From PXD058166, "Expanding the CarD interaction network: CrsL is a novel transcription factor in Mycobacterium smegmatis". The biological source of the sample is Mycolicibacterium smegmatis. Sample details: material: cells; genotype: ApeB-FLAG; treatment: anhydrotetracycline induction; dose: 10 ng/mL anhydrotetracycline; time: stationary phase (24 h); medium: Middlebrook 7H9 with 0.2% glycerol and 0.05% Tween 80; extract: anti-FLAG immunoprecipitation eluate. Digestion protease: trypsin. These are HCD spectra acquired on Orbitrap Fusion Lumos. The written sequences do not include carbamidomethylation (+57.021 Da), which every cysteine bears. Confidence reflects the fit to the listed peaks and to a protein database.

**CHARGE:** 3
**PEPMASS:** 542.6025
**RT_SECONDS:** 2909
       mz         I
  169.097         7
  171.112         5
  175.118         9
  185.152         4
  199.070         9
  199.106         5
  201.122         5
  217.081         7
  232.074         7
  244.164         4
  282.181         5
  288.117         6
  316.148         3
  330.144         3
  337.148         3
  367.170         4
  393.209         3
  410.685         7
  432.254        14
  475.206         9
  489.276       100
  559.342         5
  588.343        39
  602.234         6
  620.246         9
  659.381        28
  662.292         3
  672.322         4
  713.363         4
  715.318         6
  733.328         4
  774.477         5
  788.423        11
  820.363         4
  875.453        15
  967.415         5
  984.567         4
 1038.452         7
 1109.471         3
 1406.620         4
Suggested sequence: ACGFTTLSEAVGSAVR
Match probability: 99%
Competing matches: n/a
Mods: only the fixed ones
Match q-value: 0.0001
From protein: Dihydroorotate dehydrogenase (quinone) (pyrD, A0QZY9)
Protein positions: 339-354
Organism: Mycolicibacterium smegmatis
Precursor neutral mass: 1624.786 Da
Order not fixed by the main ion series: A1-C2, G3-L7, S13-V15
Peak labels: 171.11 [internal-AV], 175.12 [y1], 199.07 [internal-SE-H2O], 201.12 [internal-LS], 217.08 [internal-SE], 232.07 [b2], 288.12 [internal-SEA], 432.25 [y4], 489.28 [y5], 588.34 [y6], 620.25 [b6-H2O], 659.38 [y7], 733.33 [b7-H2O], 788.42 [y8], 820.36 [b8-H2O], 875.45 [y9], 967.42 [b9], 1038.45 [b10]